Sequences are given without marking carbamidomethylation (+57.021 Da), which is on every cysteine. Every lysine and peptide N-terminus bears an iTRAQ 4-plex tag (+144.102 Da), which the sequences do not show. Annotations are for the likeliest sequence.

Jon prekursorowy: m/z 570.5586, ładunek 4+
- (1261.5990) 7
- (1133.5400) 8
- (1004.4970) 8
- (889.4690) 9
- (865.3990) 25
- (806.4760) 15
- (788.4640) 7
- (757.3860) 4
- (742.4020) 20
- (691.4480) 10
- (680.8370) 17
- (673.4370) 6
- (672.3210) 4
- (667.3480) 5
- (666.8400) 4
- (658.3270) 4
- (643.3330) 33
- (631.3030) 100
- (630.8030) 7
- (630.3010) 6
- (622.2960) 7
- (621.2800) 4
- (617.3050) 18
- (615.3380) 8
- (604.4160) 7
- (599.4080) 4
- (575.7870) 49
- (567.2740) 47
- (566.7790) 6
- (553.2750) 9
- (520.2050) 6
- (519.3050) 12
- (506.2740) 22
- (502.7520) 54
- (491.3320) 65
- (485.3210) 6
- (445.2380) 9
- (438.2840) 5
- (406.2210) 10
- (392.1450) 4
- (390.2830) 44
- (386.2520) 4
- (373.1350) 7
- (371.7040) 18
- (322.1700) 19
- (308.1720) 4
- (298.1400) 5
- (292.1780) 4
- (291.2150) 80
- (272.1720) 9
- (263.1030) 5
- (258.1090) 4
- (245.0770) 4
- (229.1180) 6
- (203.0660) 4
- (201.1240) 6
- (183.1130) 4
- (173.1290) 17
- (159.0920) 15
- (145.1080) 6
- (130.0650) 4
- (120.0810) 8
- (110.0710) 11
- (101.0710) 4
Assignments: 631.3030 [b(9)(2+)], 291.2150 [y(1)], 491.3320 [y(3)], 502.7520 [b(7)(2+)], 567.2740 [b(8)(2+)], 390.2830 [y(2)], 643.3330 [b(4)], 506.2740 [b(3)], 742.4020 [b(5)], 322.1700 [b(4)(2+)], 371.7040 [b(5)(2+)], 173.1290 [int(SL-CO)], 680.8370 [b(10)(2+)], 806.4760 [y(6)], 110.0710 [H immonium], 691.4480 [y(5)], 445.2380 [b(6)(2+)], 889.4690 [b(6)], 1133.5400 [b(8)], 120.0810 [F immonium], 615.3380 [a(4)], 1004.4970 [b(7)], 373.1350 [int(DEQ)], 622.2960 [b(9)-H2O(2+)], 604.4160 [y(4)], 788.4640 [y(6)-H2O], 1261.5990 [b(9)], 201.1240 [int(SL)], 229.1180 [int(ID)], 520.2050 [int(FDEQ)], 145.1080 [whole tag], 673.4370 [y(5)-H2O], 263.1030 [int(FD)], 292.1780 [b(1)], 392.1450 [int(FDE)], 101.0710 [Q immonium], 258.1090 [int(EQ)], 245.0770 [int(DE)], 203.0660 [int(DS)], 672.3210 [b(10)-NH3(2+)], 183.1130 [int(SL-H2O)]
Interpretation: FVDHVFDEQVIDSLTVK
Chance of being right: 0.99
Cleavages seen: 15 of 16
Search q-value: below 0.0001
Measured neutral mass: 2278.205 Da
Residues the ladder does not order: V2-D3

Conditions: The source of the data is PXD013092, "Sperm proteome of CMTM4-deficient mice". Sample species: Mus musculus. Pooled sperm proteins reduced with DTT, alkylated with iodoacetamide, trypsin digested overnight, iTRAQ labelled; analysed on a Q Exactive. Experimental condition: material: sperm; itraq mix: Cmtm4 knockout and wild type. Proteins were proteolysed with trypsin. Instrument | Q Exactive.